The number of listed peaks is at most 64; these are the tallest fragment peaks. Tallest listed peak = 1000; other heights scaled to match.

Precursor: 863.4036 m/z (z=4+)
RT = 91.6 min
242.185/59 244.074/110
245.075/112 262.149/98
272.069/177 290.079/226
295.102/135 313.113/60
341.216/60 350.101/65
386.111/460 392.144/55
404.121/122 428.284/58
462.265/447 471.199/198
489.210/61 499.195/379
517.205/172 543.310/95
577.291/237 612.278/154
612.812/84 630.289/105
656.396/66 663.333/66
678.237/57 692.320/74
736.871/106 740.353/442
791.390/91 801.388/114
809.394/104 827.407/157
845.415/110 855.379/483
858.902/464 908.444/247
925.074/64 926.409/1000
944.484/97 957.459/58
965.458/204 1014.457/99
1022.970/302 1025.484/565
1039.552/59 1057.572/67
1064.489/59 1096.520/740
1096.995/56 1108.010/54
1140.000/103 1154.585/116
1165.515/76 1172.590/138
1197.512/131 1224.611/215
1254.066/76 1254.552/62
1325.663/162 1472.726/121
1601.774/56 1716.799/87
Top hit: EC(+57.02)NLLKSVLDSM(+15.99)DNVDEFTKAVADYDSISR
Reliability: secure, 99%
Matched intensity: 88%
Backbone bonds with an ion: 24 of 29
Protein: SNAP-type protein (Q25391)
Stretches of unproven order: E1-C2, K6-S7, S11-M12, S27-I28, S29-R30
Interpreted peaks:
242.185/59 [internal LK] 244.074/110 [unassigned]
245.075/112 [internal DE] 262.149/98 [y2]
272.069/177 [b2-H2O] 290.079/226 [b2]
295.102/135 [unassigned] 313.113/60 [unassigned]
341.216/60 [internal NLL] 350.101/65 [internal DSM(+15.99)]
386.111/460 [b3-H2O] 392.144/55 [internal DEF]
404.121/122 [b3] 428.284/58 [internal LKSV]
462.265/447 [y4] 471.199/198 [unassigned]
489.210/61 [a4] 499.195/379 [b4-H2O]
517.205/172 [b4] 543.310/95 [unassigned]
577.291/237 [y5] 612.278/154 [b5-H2O]
612.812/84 [y11++] 630.289/105 [b5]
656.396/66 [unassigned] 663.333/66 [y12++]
678.237/57 [unassigned] 692.320/74 [unassigned]
736.871/106 [y13++] 740.353/442 [y6]
791.390/91 [unassigned] 801.388/114 [y14++]
809.394/104 [unassigned] 827.407/157 [b7-H2O]
845.415/110 [b7] 855.379/483 [y7]
858.902/464 [y15++] 908.444/247 [y16++]
925.074/64 [unassigned] 926.409/1000 [y8]
944.484/97 [b8] 957.459/58 [unassigned]
965.458/204 [y17++] 1014.457/99 [y18-NH3++]
1022.970/302 [y18++] 1025.484/565 [y9]
1039.552/59 [b9-H2O] 1057.572/67 [b9]
1064.489/59 [unassigned] 1096.520/740 [y10]
1096.995/56 [unassigned] 1108.010/54 [y20-CH4SO++]
1140.000/103 [y20++] 1154.585/116 [b10-H2O]
1165.515/76 [y21-CH4SO++] 1172.590/138 [b10]
1197.512/131 [y21++] 1224.611/215 [y11]
1254.066/76 [y22++] 1254.552/62 [unassigned]
1325.663/162 [y12] 1472.726/121 [y13]
1601.774/56 [y14] 1716.799/87 [y15]

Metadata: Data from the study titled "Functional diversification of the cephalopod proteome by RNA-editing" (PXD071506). The study covers Homo sapiens and Doryteuthis pealeii. Protein cleavage by trypsin. Fragment spectra were generated by HCD and measured on Orbitrap Exploris 480.